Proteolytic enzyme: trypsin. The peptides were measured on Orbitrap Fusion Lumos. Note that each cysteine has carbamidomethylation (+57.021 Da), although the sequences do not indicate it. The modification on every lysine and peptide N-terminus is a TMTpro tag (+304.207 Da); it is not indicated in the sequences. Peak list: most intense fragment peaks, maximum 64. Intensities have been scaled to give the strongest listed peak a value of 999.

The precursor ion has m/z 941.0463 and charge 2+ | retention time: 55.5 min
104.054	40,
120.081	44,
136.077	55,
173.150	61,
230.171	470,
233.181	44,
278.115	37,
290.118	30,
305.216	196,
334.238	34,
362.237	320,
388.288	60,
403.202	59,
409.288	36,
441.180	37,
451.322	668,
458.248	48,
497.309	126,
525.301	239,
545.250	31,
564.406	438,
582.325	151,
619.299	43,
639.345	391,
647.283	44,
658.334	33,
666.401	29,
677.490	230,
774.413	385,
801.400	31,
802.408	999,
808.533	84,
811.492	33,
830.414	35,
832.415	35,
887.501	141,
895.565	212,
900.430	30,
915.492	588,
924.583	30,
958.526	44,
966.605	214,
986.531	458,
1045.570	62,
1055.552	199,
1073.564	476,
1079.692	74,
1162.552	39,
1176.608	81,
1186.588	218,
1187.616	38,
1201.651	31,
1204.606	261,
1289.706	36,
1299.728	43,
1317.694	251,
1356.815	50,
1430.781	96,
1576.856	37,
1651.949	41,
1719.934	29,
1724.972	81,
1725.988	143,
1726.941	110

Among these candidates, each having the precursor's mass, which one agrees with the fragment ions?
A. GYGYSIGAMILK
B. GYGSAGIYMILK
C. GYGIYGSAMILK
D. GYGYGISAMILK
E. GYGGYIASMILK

E
Matches (b and y ions) = 13 for A, 12 for B, 14 for C, 16 for D and 18 for E.

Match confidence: very high, 99%
Peak assignments:
104.054 → immonium M
136.077 → immonium Y
278.115 → int YGG
290.118 → int ASM
305.216 → whole tag
334.238 → a(1)
362.237 → b(1)
403.202 → int IASM
441.180 → int YGGY
451.322 → y(1)
497.309 → a(2)
525.301 → b(2)
564.406 → y(2)
582.325 → b(3)
639.345 → b(4)
677.490 → y(3)
774.413 → a(5)
802.408 → b(5)
808.533 → y(4)
887.501 → a(6)
895.565 → y(5)
915.492 → b(6)
966.605 → y(6)
986.531 → b(7)
1045.570 → a(8)
1055.552 → b(8)-H2O
1073.564 → b(8)
1079.692 → y(7)
1176.608 → a(9)
1186.588 → b(9)-H2O
1204.606 → b(9)
1317.694 → b(10)
1430.781 → b(11)